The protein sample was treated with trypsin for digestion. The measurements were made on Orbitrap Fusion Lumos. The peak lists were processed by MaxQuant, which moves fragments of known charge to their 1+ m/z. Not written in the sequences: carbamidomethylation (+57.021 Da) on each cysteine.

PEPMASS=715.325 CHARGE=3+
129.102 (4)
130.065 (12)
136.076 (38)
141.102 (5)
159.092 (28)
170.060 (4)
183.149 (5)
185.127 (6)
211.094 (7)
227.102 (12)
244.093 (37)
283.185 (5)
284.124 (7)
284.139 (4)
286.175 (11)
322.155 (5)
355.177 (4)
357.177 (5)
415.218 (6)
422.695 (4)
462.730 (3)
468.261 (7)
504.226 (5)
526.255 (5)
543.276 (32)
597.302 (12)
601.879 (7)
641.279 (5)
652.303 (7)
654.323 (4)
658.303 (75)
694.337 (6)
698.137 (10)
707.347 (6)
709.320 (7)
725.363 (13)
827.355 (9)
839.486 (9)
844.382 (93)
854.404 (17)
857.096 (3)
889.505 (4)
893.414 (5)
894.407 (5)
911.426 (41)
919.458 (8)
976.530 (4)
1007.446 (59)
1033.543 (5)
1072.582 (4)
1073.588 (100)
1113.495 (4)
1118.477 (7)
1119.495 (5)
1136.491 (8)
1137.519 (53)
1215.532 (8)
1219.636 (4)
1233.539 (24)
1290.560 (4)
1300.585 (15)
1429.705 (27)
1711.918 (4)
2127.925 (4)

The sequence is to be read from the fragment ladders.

The precursor has m/z 715.325 and charge 3+, which gives a neutral mass of 2142.953 Da.

Starting from water plus a proton (19.018), the y series reads from the C-terminus:
y1 185.127: +166.109 = R(+10.01)
y2 286.175: +101.048 = T
y3 415.218: +129.043 = E
y4 543.276: +128.058 = Q
y5 658.303: +115.027 = D
y6 844.382: +186.079 = W
y7 1007.446: +163.064 = Y
y8 1136.491: +129.045 = E
y9 1233.539: +97.048 = P
y10 1290.560: +57.021 = G
From the last y ion up to MH+: 853.40 = a gap, not read here

b ladder, starting at 1.007 for a proton, read from the N-terminus:
b? 355.177: +354.170 = a gap, not read here
b? 468.261: +113.084 = L/I
b? 597.302: +129.041 = E
b? 725.363: +128.061 = Q
b? 854.404: +129.041 = E
b? 911.426: +57.022 = G
b? 1137.519: +226.093 = possibly E + P
b? 1300.585: +163.066 = Y

Reading, N- to C-terminus: [354.170]LEQEGPEYWDQETR(+10) (unresolved stretches are given as masses). Read L as L or I.

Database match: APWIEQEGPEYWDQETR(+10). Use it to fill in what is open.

354.170 Da is APW, whose residues add up to 354.169.
Peptide mass: 2142.952 Da (calculated).

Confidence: confident, 99%
Matched peaks: 844.382: y6+, 658.303: y5+, 1007.446: y7+, 1137.519: b10+, 911.426: b8+, 136.076: imm(Y), 244.093: internal DQ, 543.276: y4+, 159.092: imm(W), 1233.539: y9+, 854.404: b7+, 1300.585: b11+, 725.363: b6+, 227.102: internal PE, 597.302: b5+, 286.175: y2+, 827.355: y6-NH3+, 1136.491: y8+, 1215.532: y9-H2O+, 1118.477: y8-H2O+, 468.261: b4+, 709.320: parent-H2O+++, 284.124: internal EGP, 185.127: y1+, 415.218: y3+, 707.347: b6-H2O+, 526.255: y4-NH3+, 894.407: b8-NH3+, 504.226: y7++, 893.414: b8-H2O+, 141.102: a2+, 641.279: y5-NH3+, 654.323: internal PWIEQ, 284.139: internal PW, 1290.560: y10+, 422.695: y6++, 355.177: b3+